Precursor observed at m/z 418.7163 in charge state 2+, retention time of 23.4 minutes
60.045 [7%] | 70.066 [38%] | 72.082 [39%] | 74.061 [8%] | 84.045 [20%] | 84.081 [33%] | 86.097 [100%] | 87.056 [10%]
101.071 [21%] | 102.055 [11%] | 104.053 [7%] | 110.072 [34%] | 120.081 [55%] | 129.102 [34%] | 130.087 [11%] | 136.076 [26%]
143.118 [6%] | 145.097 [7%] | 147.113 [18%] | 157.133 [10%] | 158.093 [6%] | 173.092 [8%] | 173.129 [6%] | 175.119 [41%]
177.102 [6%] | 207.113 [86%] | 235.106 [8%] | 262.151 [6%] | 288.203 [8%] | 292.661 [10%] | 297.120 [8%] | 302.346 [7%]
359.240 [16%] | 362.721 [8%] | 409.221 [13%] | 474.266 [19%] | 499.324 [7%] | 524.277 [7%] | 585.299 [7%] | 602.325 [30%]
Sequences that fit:
* SFQDALR, probability 99%
Mods: none
Calculated monoisotopic mass: 835.4188 Da
Precursor mass error: -0.9 ppm
Share of listed intensity explained: 54%
Bond coverage: 5 of 6
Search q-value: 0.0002
Assigned peaks: 60.05 a_1, 84.05 imm Q-NH3, 86.10 imm L/I, 101.07 imm Q, 120.08 imm F, 158.09 y_1-NH3, 175.12 y_1, 207.11 a_2, 235.11 b_2, 288.20 y_2, 292.66 y_5-H2O++, 359.24 y_3, 474.27 y_4, 585.30 y_5-NH3, 602.33 y_5

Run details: Sample source (organism): Giardia duodenalis assemblage B. Sample details: strain: WBC6; material: trophozoites; genotype: wild type (untransfected); medium: modified TYI-S-33. Digest: trypsin. Fragmentation by HCD; spectra measured on Q Exactive HF.